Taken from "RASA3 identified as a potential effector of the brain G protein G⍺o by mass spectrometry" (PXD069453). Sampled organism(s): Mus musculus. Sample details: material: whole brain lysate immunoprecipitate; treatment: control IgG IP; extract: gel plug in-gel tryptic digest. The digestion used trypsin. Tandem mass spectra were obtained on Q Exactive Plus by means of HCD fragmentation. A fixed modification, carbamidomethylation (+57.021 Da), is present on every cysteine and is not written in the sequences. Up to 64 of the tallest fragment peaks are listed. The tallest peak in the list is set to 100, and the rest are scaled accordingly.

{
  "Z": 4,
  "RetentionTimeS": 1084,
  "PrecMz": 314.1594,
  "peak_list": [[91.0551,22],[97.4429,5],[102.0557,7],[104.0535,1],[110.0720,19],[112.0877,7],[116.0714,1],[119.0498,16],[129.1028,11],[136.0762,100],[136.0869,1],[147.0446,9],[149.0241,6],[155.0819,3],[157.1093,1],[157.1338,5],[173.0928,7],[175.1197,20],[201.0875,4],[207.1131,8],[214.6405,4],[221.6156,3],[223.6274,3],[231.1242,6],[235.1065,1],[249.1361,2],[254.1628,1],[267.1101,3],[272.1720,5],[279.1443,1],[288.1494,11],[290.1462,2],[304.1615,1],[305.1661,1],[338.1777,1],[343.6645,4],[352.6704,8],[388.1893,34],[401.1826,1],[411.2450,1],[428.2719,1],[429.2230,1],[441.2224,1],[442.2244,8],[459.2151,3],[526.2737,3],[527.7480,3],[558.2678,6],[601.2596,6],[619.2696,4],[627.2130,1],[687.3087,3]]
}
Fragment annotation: {"y1 +R": 175.1197, "y2 +P": 272.1720, "y3 +R": 428.2719, "y3++": 214.6405, "y7++": 459.2151, "y8++ +H": 527.7480, "y1-H2O": 157.1093, "y2-H2O": 254.1628, "y3-NH3": 411.2450, "y4-NH3": 526.2737, "Imm-E": 102.0557, "Imm-M": 104.0535, "Imm-H": 110.0720, "Imm-R-NH3": 112.0877}
Putative peptide: AKHENMDRPR, 0.99
Modified residues: none | Theoretical neutral mass: 1252.6095 Da | Precursor error: -0.8 ppm | Intensity explained: 20% | Bonds covered: 5 of 9 | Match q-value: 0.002 | Protein match: Sorbin and SH3 domain-containing protein 2 (Sorbs2, Q3UTJ2) | Taxon: Mus musculus | Order taken from the database: A1-K2, E4-D7